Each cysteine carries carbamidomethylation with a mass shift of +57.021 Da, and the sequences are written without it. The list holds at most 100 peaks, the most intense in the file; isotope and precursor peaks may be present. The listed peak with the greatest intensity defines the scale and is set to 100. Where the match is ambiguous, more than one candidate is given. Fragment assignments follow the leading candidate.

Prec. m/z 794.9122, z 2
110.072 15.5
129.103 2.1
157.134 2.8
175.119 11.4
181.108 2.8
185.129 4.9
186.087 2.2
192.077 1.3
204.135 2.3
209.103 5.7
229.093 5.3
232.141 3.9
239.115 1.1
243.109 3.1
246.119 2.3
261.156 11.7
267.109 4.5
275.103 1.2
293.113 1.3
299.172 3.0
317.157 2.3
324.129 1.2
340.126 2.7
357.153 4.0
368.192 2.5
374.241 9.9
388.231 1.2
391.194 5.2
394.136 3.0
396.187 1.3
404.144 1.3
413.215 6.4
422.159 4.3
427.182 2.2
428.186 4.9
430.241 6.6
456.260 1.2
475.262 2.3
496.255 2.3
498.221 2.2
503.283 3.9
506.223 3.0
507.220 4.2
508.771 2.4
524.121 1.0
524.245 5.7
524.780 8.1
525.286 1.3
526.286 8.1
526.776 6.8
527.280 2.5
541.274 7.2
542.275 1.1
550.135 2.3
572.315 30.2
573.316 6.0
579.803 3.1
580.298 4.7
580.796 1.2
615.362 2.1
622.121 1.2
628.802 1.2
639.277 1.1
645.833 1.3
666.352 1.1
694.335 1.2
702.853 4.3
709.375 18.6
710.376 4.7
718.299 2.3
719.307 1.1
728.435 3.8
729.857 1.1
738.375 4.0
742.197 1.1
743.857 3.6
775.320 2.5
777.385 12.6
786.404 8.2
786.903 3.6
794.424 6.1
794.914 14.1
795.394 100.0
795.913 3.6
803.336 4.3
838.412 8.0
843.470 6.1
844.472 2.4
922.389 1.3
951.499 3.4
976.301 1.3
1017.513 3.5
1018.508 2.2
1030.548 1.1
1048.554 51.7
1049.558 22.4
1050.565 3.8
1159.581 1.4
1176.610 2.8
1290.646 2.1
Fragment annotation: 175.119 (y1+), 388.231 (y3+), 475.262 (y4+), 572.315 (y5+), 709.375 (y6+), 838.412 (y7+), 951.499 (y8+), 1048.554 (y9+), 524.780 (y9++), 1176.610 (y10+), 1290.646 (y11+), 645.833 (y11++), 702.853 (y12++), 738.375 (y13++), 185.129 (b2+), 299.172 (b3+), 413.215 (b4+), 541.274 (b5+), 1017.513 (b9+), 1030.548 (y9-H2O+), 1159.581 (y10-NH3+), 579.803 (y10-H2O++), 580.298 (y10-NH3++), 694.335 (y12-NH3++), 729.857 (y13-NH3++), 396.187 (b4-NH3+), 524.245 (b5-NH3+), 157.134 (a2+), 786.404 (p-NH3++), 794.914 (p++), 186.087 (internal-AN), 229.093 (internal-NN), 239.115 (internal-EH-CO), 243.109 (internal-NQ), 267.109 (internal-EH), 357.153 (internal-NNQ), 428.186 (internal-ANNQ), 110.072 (Imm-H), 525.286 (y9++ M+1), 542.275 (b5+ M+1), 573.316 (y5+ M+1), 580.796 (y10-NH3++ M+1), 710.376 (y6+ M+1), 786.903 (p-NH3++ M+1), 1018.508 (b9+ M+1), 1049.558 (y9+ M+1), 1050.565 (y9+ M+2)
Match: IANNQPLEHPSNVR
P(correct): 0.99
Alternative assignments: none close
Chemical formula: C67H109N23O22 | Calculated monoisotopic mass: 1587.8118 Da | Backbone bonds with an ion: 12 of 13 | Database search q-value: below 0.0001 | Protein: TRAP dicarboxylate transporter, DctP subunit (Pden_4817, A1BBI4) | Location: 36-49 | Species: Paracoccus denitrificans | Observed mass: 1587.810 Da | Residues whose order the peaks leave open: N12-V13

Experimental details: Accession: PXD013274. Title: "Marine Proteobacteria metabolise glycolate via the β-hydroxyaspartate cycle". The sample is from Paracoccus denitrificans PD1222. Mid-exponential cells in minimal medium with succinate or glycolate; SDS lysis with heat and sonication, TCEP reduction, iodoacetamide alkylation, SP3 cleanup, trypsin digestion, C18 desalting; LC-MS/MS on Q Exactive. The sample: strain: PD1222; material: cells; time: mid-exponential phase; extract: SDS lysate, tryptic peptides (SP3). Digestion was done with trypsin. Acquired on Q Exactive.